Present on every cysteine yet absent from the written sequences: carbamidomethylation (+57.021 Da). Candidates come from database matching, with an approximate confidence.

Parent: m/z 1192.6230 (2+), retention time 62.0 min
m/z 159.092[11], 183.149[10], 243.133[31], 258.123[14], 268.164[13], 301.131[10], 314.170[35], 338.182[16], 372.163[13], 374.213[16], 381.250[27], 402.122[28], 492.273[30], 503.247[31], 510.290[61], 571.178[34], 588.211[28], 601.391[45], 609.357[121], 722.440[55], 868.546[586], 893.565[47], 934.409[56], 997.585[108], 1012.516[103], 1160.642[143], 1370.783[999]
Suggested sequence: IEAWNGDDLPIYEPGLLEVIK
Chance of being right: 90%
Mods: none | Backbone bonds with an ion: 7 of 20 | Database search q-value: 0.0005 | Protein match: UDP-glucose 6-dehydrogenase (PPAR00522_LOCUS5750, A0A7S0UYA1) | Observed mass: 2383.231 Da
Annotated peaks: {"601.391": "y5", "868.546": "y8 +PGL", "997.585": "y9 +E", "1160.642": "y10 +Y", "1370.783": "y12 +PI", "243.133": "b2 +IE", "314.170": "b3 +A", "258.123": "internal-AW", "268.164": "internal-PGL", "372.163": "internal-AWN", "381.250": "internal-PGLL", "402.122": "internal-NGDD", "503.247": "internal-PIYE", "510.290": "internal-PGLLE", "609.357": "internal-PGLLEV", "159.092": "imm W"}

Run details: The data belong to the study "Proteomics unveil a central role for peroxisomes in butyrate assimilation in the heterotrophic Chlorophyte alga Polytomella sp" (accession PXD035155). The sample was taken from Polytomella sp. SAG 198.80. enzyme=trypsin. Tandem mass spectra were obtained on Q Exactive HF.